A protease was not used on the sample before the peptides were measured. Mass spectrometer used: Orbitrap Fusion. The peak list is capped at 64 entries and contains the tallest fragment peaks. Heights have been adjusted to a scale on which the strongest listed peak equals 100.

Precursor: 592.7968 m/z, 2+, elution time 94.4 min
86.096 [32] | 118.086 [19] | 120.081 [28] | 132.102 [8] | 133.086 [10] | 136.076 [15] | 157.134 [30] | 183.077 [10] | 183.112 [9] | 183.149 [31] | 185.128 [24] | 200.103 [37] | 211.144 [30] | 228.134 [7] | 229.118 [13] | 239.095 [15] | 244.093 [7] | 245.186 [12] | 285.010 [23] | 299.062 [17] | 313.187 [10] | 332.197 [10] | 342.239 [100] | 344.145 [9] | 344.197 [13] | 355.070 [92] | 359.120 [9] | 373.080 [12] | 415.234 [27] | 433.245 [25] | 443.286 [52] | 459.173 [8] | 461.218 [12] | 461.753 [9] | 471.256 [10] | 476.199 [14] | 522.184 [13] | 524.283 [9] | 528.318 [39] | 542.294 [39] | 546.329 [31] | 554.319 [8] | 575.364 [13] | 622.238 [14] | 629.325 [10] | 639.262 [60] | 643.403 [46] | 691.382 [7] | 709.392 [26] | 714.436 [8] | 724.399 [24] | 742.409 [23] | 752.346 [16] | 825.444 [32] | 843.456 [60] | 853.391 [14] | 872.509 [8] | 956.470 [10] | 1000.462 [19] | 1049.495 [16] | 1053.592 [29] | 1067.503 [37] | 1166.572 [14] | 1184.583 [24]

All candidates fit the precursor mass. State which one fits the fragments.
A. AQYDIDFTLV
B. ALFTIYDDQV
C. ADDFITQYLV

B, peptide ALFTIYDDQV. Counting the matched b and y ions gives 3 for A, 12 for B and 2 for C.

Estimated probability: 99%
Labelled peaks: L/I immonium (86.10); y1 (118.09); F immonium (120.08); Y immonium (136.08); a2 (157.13); b2 (185.13); y2-H2O (228.13); y2-NH3 (229.12); b3 (332.20); y3-NH3 (344.15); DDQ internal (359.12); b4-H2O (415.23); b4 (433.25); y4-NH3 (459.17); y4 (476.20); YDDQ internal (522.18); b5-H2O (528.32); b5 (546.33); y5-NH3 (622.24); y5 (639.26); b6-H2O (691.38); b6 (709.39); y6 (752.35); y7 (853.39); y8 (1000.46); b9-H2O (1049.50); b9 (1067.50); precursor (1184.58)
Likely interfering peptide: AQISAASITPLL [z=2] - y1 (132.10); b2 (200.10); y2 (245.19); b3 (313.19); y3 (342.24); y4 (443.29); b5 (471.26); b6 (542.29); b7 (629.33); y6 (643.40); y7 (714.44); b8 (742.41); b9 (843.46); y9 (872.51); b11 (1053.59)